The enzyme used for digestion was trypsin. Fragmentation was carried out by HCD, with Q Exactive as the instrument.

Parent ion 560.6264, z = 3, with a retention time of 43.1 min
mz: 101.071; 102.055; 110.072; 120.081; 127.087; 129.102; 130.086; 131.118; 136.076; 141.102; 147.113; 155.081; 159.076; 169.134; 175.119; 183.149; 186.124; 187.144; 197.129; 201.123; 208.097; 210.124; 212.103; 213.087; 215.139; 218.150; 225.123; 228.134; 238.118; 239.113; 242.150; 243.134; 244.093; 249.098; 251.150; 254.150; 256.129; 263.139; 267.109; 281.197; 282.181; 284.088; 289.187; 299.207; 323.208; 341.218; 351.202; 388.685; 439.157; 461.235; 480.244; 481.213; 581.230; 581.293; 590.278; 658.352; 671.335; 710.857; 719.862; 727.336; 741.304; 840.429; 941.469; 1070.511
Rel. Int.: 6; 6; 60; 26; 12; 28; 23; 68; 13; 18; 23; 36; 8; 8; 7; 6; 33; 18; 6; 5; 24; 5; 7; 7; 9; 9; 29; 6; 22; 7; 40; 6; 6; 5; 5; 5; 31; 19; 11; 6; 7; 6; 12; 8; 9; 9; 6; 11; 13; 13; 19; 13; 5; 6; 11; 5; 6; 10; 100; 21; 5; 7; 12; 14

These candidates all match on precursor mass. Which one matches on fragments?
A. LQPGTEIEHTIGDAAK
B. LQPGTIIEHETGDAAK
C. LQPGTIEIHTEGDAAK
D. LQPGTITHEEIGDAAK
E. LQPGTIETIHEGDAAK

The answer is LQPGTIETIHEGDAAK, option E. For the b and y ions, the match counts are 8 for A, 8 for B, 10 for C, 8 for D and 12 for E.

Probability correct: 99%
Fragment annotation:
  719.862 y14 2+
  110.072 immonium H
  242.150 b2
  155.081 int PG
  256.129 int PGT
  225.123 b2-NH3
  129.102 y1-H2O
  130.086 y1-NH3
  147.113 y1
  238.118 int PGT-H2O
  727.336 y7
  480.244 b5-NH3
  187.144 int TI-CO
  1070.511 y10
  461.235 y5
  439.157 int HEGD
  127.087 int PG-CO
  289.187 y3
  941.469 y9
  590.278 y6
  267.109 int HE
  710.857 y14-H2O 2+
  218.150 y2
  215.139 int TI
  159.076 int GT
  239.113 int HE-CO
  840.429 y8
  671.335 y13 2+
  101.071 immonium Q
  243.134 int IE
  197.129 int TI-H2O
  244.093 int GDA
  102.055 immonium E
  201.123 y2-NH3
  251.150 int IH
  249.098 int HE-H2O